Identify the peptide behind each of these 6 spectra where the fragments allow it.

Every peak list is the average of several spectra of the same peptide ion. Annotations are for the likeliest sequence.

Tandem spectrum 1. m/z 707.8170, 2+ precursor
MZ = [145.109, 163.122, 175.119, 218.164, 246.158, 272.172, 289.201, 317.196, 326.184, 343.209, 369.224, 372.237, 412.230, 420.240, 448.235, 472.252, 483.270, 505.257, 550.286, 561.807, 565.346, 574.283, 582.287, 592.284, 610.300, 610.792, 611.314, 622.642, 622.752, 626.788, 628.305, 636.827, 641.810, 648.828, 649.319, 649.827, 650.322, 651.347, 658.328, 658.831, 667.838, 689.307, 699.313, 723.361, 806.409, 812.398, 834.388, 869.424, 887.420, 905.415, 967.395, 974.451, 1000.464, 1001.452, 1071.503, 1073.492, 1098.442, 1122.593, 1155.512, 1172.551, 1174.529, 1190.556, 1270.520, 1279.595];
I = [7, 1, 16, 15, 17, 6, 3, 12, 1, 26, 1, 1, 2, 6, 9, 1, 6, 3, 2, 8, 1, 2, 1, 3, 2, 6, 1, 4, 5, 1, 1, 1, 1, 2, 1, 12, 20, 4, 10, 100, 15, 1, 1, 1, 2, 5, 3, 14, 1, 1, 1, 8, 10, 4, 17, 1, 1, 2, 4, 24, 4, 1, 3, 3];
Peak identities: 175.119 = y1, 343.209 = y3, 967.395 = y9, 1098.442 = y10, 246.158 = b1, 317.196 = b2, 448.235 = b3, 505.257 = b4, 592.284 = b5, 834.388 = b7, 905.415 = b8, 326.184 = y3-17, 412.230 = y4-98, 483.270 = y5-98, 611.314 = y6-98, 812.398 = y8-98, 869.424 = y9-98, 1000.464 = y10-98, 574.283 = b5-18, 689.307 = b6-17, 887.420 = b8-18, 974.451 = b9-98, 1071.503 = b10-98, 218.164 = a1, 289.201 = a2, 420.240 = a3, 658.831 = precursor-98^2+, 699.313 = precursor-17^2+, 145.109 = cleaved tag, 1001.452 = y10-98 13C
Top candidate: [iTRAQ4plex]-TAMGSNQAS[Phospho]PAR 0.99

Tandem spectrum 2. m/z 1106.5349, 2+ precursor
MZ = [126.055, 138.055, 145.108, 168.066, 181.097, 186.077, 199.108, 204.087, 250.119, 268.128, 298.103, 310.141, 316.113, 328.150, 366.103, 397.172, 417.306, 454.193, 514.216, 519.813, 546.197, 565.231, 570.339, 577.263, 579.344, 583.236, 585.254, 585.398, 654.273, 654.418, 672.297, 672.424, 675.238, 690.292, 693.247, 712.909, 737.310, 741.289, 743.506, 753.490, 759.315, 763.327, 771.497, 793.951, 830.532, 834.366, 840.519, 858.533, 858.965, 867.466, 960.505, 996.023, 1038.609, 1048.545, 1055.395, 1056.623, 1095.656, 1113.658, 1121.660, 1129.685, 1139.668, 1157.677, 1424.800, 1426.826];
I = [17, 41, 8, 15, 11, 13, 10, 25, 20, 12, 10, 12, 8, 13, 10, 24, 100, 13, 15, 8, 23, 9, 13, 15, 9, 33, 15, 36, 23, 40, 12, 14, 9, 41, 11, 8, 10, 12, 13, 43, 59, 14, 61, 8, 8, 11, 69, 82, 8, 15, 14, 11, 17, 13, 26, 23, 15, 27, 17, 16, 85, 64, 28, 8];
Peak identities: 690.292 = y7, 1055.395 = y10, 417.306 = b1, 585.398 = b3, 672.424 = b4, 771.497 = b5, 858.533 = b6, 1056.623 = b8, 1157.677 = b9, 579.344 = b9^2+, 759.315 = y8-98, 654.418 = b4-18, 753.490 = b5-18, 840.519 = b6-18, 1038.609 = b8-18, 1139.668 = b9-18, 570.339 = b9-18^2+, 1424.800 = b12-98, 712.909 = b12-98^2+, 743.506 = a5, 830.532 = a6, 1129.685 = a9, 181.097 = int. PT-18, 199.108 = int. PT, 298.103 = int. EGE-18, 310.141 = int. PTE-18, 316.113 = int. EGE, 328.150 = int. PTE, 366.103 = int. PTS[Phospho], 514.216 = int. PTEGE, 585.254 = int. PTEGEA, 693.247 = int. PTS[Phospho]PTE, 145.108 = cleaved tag
Top candidate: [iTRAQ4plex]-K[iTRAQ4plex]PASVSPTTPTS[Phospho]PTEGEAS 0.95

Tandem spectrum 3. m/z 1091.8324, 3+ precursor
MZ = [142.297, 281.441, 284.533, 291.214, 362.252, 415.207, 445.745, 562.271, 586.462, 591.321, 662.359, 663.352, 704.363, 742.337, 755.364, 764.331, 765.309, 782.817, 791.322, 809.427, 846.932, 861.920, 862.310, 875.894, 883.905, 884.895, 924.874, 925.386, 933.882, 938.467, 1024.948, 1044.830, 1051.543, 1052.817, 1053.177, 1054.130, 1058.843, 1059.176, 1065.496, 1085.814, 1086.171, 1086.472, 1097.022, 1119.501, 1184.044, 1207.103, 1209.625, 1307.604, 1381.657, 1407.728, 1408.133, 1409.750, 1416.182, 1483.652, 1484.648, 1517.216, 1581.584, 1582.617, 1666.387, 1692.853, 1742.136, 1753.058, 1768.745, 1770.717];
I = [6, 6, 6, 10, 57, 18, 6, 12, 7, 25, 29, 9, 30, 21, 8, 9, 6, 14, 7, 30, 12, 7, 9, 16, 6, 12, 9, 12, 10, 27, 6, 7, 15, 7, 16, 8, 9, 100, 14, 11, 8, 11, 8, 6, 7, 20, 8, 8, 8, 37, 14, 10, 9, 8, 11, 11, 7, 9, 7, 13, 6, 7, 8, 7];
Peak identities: 291.214 = y1, 362.252 = y2, 591.321 = y5, 662.359 = y6, 809.427 = y7, 938.467 = y8, 1051.543 = y9, 1209.625 = y11, 1407.728 = y13, 704.363 = y13^2+, 1692.853 = y16, 846.932 = y16^2+, 862.310 = b6, 791.322 = b12^2+, 933.882 = b15^2+, 415.207 = b3-98, 562.271 = b4-98, 764.331 = b6-98, 1483.652 = b12-98, 742.337 = b12-98^2+, 884.895 = b15-98^2+, 924.874 = b15-18^2+, 1184.044 = b21-98^2+, 1059.176 = precursor-98^3+, 663.352 = y6 13C, 925.386 = b15-18^2+ 13C, 1484.648 = b12-98 13C
Top candidate: [iTRAQ4plex]-S[Phospho]NSFSDEREFSAPSTPTGTLEFAGGDAK[iTRAQ4plex] 0.50 / [iTRAQ4plex]-SNS[Phospho]FSDEREFSAPSTPTGTLEFAGGDAK[iTRAQ4plex] 0.35
Same sequence; the site is what is uncertain.

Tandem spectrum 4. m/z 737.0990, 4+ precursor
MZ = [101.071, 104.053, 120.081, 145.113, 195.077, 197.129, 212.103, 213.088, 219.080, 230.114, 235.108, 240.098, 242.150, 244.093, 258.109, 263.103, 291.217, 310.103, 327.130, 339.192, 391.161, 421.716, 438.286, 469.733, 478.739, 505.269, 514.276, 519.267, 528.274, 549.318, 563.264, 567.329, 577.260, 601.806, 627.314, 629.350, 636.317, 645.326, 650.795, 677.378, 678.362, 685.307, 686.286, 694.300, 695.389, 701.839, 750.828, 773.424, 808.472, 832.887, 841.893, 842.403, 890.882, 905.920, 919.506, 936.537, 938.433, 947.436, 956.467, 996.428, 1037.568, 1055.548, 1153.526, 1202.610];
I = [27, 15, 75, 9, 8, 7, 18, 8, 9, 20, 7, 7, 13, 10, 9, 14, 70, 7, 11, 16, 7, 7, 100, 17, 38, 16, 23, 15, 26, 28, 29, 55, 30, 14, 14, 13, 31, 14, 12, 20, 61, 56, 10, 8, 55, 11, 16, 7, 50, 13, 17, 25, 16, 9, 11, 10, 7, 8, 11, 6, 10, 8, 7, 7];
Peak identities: 291.217 = y1, 438.286 = y2, 567.329 = y3, 695.389 = y4, 808.472 = y5, 936.537 = y6, 1037.568 = y7, 629.350 = b5, 1153.526 = b10, 577.260 = b10^2+, 650.795 = b11^2+, 694.300 = b12^2+, 890.882 = b15^2+, 549.318 = y3-18, 677.378 = y4-18, 678.362 = y4-17, 339.192 = y4-18^2+, 919.506 = y6-17, 242.150 = b4-17^2+, 421.716 = b8-98^2+, 956.467 = b9-98, 478.739 = b9-98^2+, 1055.548 = b10-98, 528.274 = b10-98^2+, 1202.610 = b11-98, 601.806 = b11-98^2+, 645.326 = b12-98^2+, 685.307 = b12-18^2+, 750.828 = b13-18^2+, 841.893 = b15-98^2+, 905.920 = b16-98^2+, 996.428 = b17-18^2+, 212.103 = int. QT-18, 219.080 = int. SM, 230.114 = int. QT, 235.108 = int. FS, 240.098 = int. QE-18, 244.093 = int. DQ, 258.109 = int. QE, 263.103 = int. FD, 391.161 = int. FDQ, 101.071 = imm Q, 104.053 = imm M, 120.081 = imm F, 145.113 = cleaved tag, 842.403 = b15-98^2+ 13C
Top candidate: [iTRAQ4plex]-RAGAEGSS[Phospho]NVFSMFDQTQIQEFK[iTRAQ4plex] 0.70 / [iTRAQ4plex]-RAGAEGS[Phospho]SNVFSMFDQTQIQEFK[iTRAQ4plex] 0.30
Same sequence; the site is what is uncertain.

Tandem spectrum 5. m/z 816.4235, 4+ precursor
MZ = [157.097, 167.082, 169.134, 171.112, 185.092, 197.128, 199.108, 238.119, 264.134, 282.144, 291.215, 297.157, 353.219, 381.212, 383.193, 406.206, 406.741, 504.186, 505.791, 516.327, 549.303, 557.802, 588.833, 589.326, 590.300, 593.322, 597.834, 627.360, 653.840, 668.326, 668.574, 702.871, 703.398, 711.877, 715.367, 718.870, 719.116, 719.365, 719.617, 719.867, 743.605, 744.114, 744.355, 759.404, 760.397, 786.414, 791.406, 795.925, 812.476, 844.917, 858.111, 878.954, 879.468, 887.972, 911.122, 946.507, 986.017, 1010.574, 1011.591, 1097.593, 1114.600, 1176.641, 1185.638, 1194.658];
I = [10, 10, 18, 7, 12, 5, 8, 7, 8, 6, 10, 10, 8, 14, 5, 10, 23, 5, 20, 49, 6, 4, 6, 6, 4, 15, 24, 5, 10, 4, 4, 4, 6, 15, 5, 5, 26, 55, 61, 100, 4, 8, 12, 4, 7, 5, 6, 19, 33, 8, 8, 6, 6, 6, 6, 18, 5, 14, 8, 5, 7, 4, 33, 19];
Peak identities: 291.215 = y1, 516.327 = y3, 812.476 = y6, 406.741 = y6^2+, 1010.574 = y8, 505.791 = y8^2+, 549.303 = y9^2+, 1194.658 = y10, 597.834 = y10^2+, 946.507 = b6, 1114.600 = b8, 557.802 = b8^2+, 1185.638 = b9, 593.322 = b9^2+, 844.917 = b14^2+, 627.360 = y4-17, 1176.641 = y10-18, 588.833 = y10-18^2+, 589.326 = y10-17^2+, 711.877 = b12-98^2+, 760.397 = b13-98^2+, 795.925 = b14-98^2+, 887.972 = b16-98^2+, 986.017 = b18-98^2+, 157.097 = int. PS-28, 167.082 = int. PS-18, 169.134 = int. PV-28, 171.112 = int. PT-28, 185.092 = int. PS, 197.128 = int. PV, 199.108 = int. PT, 264.134 = int. PSP-18, 282.144 = int. PSP, 297.157 = int. PAQ, 381.212 = int. PSPV, 383.193 = int. PSPT, 504.186 = int. PAS[Phospho]PA, 1011.591 = y8 13C
Top candidate: [iTRAQ4plex]-AAEEK[iTRAQ4plex]EPAAPAS[Phospho]PAPSPVPSPTPAQPQK[iTRAQ4plex] 0.90

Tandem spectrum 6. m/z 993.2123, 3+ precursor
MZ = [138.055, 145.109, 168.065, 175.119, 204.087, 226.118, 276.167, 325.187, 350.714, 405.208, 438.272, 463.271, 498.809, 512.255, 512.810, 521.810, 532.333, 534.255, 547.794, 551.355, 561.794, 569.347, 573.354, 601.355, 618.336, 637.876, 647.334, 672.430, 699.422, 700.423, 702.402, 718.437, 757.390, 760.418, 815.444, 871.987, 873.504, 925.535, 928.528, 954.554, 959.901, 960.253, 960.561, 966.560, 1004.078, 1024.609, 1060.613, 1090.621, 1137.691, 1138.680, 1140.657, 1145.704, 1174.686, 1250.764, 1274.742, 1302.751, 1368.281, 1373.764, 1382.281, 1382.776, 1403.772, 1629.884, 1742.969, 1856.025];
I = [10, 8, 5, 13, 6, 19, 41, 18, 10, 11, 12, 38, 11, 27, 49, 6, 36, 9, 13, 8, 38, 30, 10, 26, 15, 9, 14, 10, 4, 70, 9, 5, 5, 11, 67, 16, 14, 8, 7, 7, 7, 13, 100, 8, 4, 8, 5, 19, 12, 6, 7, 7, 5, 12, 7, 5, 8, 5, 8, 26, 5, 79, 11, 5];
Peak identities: 175.119 = y1, 276.167 = y2, 405.208 = y3, 534.255 = y4, 647.334 = y5, 760.418 = y6, 873.504 = y7, 1145.704 = y8, 573.354 = y8^2+, 1274.742 = y9, 637.876 = y9^2+, 702.402 = y10^2+, 1629.884 = y12, 815.444 = y12^2+, 1742.969 = y13, 871.987 = y13^2+, 928.528 = y14^2+, 1090.621 = y17^2+, 532.333 = b2, 512.255 = b6^2+, 561.794 = b7^2+, 618.336 = b8^2+, 601.355 = b3-98, 700.423 = b4-98, 350.714 = b4-98^2+, 925.535 = b6-98, 463.271 = b6-98^2+, 1024.609 = b7-98, 512.810 = b7-98^2+, 1137.691 = b8-98, 569.347 = b8-98^2+, 1250.764 = b9-98, 1004.078 = b14-98^2+, 1060.613 = b15-98^2+, 1302.751 = b19-98^2+, 960.561 = precursor-98^3+, 226.118 = int. PQ, 325.187 = int. VPQ, 438.272 = int. PQVL, 551.355 = int. PQVLL, 757.390 = int. PEEEK[iTRAQ4plex], 145.109 = cleaved tag, 1138.680 = b8-98 13C
Top candidate: [iTRAQ4plex]-K[iTRAQ4plex]DS[Phospho]VPQVLLPEEEK[iTRAQ4plex]LIIEETR 0.99

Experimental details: Sample from Mus musculus. Spectra were acquired by HCD fragmentation.